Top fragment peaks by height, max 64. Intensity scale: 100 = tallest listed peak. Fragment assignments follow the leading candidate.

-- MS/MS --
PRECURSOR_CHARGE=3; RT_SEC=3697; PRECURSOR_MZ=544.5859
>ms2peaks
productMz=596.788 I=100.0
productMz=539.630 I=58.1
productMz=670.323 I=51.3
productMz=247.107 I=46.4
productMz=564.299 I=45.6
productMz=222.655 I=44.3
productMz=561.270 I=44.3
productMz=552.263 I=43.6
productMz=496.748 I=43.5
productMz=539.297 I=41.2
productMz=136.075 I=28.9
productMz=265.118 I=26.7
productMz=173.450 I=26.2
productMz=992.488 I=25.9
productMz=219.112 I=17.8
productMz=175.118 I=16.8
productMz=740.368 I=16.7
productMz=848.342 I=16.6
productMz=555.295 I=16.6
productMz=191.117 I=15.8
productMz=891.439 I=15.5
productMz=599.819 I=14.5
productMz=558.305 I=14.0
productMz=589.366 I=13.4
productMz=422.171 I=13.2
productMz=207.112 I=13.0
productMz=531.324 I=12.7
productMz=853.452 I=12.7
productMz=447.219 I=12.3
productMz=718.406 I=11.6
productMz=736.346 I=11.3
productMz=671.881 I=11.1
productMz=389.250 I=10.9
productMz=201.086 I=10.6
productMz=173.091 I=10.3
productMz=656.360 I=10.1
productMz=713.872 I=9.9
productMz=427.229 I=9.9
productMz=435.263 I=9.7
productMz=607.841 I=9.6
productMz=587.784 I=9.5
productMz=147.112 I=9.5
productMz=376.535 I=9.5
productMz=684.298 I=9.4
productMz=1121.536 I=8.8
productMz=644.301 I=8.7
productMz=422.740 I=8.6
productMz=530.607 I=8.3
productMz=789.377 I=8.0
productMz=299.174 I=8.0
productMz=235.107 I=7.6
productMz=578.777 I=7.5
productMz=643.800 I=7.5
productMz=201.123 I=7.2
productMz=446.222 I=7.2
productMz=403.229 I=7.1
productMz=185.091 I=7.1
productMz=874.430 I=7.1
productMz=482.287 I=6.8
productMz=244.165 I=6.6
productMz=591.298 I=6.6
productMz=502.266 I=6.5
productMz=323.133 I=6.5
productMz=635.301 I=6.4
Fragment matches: no assignments
Best candidate: unknown

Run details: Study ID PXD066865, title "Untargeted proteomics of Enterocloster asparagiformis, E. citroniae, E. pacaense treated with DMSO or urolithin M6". Sample conditions: material: cell lysate; treatment: vehicle (DMSO); time: 4 h. The proteins were cleaved with trypsin. The measurements were made on Orbitrap Fusion.